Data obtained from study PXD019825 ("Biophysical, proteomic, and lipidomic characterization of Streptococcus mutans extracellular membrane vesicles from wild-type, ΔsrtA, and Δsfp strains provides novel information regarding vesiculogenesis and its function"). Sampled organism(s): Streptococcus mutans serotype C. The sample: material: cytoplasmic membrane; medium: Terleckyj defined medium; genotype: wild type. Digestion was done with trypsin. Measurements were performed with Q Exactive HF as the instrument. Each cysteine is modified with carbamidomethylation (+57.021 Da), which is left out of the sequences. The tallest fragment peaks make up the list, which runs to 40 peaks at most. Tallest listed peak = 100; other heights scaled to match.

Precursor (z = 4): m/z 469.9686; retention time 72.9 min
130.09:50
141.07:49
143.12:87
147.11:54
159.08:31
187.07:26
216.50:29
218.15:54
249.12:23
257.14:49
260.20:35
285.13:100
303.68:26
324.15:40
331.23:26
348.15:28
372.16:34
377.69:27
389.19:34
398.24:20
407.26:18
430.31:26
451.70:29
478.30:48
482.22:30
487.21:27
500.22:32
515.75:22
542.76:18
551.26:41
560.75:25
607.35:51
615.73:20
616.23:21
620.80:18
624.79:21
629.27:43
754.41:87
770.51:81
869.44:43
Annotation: 147.11 is y1, 218.15 is y2, 331.23 is y3, 430.31 is y4, 515.75 is y9^2, 551.26 is y10^2, 624.79 is y11^2, 285.13 is b2, 372.16 is b3, 500.22 is b4, 629.27 is b5, 130.09 is y1-NH3, 542.76 is y10-NH3^2, 482.22 is b4-H2O, 615.73 is b10-H2O^2, 257.14 is a2, 141.07 is internal SA-H2O, 159.08 is internal SA, 348.15 is internal EFA, 616.23 is b10-H2O^2 13C
Top candidate: HFSQEFAFESAQVLAK plus a calcium ion in place of two protons (+37.947 Da), site not determined
P(correct): 90%
Could also be: none close
Protein match: Phosphoglucomutase (IGS65_002860, A0AAX1K4R5) | Observed mass: 1875.845 Da